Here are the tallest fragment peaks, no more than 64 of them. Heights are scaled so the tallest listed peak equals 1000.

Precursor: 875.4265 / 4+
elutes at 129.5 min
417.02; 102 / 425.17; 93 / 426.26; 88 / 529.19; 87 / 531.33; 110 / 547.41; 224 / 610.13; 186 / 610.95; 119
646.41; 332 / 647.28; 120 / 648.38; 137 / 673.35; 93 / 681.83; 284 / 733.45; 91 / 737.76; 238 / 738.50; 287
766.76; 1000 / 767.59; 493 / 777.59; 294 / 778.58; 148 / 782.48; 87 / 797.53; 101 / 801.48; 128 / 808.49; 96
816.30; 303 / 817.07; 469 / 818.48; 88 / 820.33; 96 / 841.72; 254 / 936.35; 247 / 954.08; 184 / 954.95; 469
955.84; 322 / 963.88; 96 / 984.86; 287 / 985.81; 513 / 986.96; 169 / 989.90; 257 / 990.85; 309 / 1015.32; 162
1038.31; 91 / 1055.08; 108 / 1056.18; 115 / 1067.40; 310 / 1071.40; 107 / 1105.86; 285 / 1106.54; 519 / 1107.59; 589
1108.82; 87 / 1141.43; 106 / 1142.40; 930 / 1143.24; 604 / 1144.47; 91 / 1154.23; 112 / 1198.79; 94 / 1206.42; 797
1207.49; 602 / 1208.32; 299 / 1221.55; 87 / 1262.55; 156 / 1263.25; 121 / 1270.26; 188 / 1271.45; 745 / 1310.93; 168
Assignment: [+26.0157]-FQSSAVMALQEACEAYLVGLFEDTNLCAIHAK
Confidence in the match: 35%
Runners-up: nothing close
Marked peaks:
- 954.08: y17++
- 989.90: y18++
- 1105.86: y20++
- 1141.43: y21++
- 547.41: b5+
- 646.41: b6+
- 529.19: b5-H2O+
- 1198.79: b22-H2O++
- 984.86: b18++ or y27+++
- 647.28: b6+ isotope

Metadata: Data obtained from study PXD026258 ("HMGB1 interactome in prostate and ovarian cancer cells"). Organism(s): Homo sapiens. Conditions of this sample: material: cancer cells. Digested with trypsin. Instrument and fragmentation method: LTQ Orbitrap Velos, CID. Fragments were measured at unit resolution, so match them within 0.5 m/z.